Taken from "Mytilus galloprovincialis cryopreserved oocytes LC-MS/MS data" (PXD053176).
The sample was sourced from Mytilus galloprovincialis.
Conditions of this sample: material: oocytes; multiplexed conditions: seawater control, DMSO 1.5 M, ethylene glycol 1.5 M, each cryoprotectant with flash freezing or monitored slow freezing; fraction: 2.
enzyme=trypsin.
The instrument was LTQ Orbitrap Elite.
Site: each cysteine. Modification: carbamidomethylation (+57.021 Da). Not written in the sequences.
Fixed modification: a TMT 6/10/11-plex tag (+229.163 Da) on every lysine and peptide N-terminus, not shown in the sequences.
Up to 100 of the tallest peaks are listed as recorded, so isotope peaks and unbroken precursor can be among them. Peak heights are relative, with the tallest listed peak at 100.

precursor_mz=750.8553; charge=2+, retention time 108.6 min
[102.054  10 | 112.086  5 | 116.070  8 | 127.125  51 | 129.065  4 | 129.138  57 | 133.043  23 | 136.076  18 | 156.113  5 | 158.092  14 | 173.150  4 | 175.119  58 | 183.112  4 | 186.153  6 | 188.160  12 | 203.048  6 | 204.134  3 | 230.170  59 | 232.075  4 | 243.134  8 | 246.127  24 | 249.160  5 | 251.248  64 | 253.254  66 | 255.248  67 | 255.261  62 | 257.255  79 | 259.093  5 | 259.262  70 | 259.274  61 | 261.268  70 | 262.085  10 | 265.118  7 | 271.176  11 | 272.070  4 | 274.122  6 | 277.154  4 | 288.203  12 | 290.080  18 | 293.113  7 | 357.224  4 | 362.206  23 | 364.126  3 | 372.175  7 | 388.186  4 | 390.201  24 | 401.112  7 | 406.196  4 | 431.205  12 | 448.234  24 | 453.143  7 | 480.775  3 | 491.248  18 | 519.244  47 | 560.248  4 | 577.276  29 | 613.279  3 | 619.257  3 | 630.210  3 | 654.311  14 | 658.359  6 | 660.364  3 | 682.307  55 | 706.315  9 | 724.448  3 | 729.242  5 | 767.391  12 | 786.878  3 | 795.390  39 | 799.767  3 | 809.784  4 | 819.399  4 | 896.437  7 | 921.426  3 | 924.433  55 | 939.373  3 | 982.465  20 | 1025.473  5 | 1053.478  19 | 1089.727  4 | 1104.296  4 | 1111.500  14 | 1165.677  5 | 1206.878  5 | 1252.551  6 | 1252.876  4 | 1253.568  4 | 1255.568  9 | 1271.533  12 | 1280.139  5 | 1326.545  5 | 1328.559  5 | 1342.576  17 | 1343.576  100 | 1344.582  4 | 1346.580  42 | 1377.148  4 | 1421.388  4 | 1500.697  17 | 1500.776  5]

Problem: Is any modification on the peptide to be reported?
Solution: No modifications to list.

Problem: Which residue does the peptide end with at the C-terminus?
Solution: Residue: arginine (R).

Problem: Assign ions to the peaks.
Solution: 102.054 = imm. E, 112.086 = imm. R-NH3, 127.125 = tag reporter, 129.138 = tag reporter, 133.043 = imm. C(cam), 136.076 = imm. Y, 158.092 = y1-NH3, 175.119 = y1, 230.170 = whole tag, 271.176 = y2-NH3, 288.203 = y2, 362.206 = a1, 372.175 = LEE internal, 388.186 = EYL-H2O internal, 390.201 = b1, 406.196 = EYL internal, 431.205 = y3-NH3, 448.234 = y3, 491.248 = a2, 519.244 = b2, 560.248 = y4-NH3, 577.276 = y4, 654.311 = a3, 682.307 = b3, 706.315 = y5, 767.391 = a4, 795.390 = b4, 819.399 = y6, 896.437 = a5, 924.433 = b5, 982.465 = y7, 1053.478 = b6, 1111.500 = y8, 1500.697 = prec

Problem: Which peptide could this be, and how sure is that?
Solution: CEYLEECLR
Est. probability: 0.99

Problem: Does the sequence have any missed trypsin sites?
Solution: Zero missed sites.

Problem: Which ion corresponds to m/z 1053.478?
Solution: The peak at m/z 1053.478 comes from b6, that is, the first 6 residues (CEYLEE), charge 1+.

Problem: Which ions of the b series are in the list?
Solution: b1, b2, b3, b4, b5 and b6.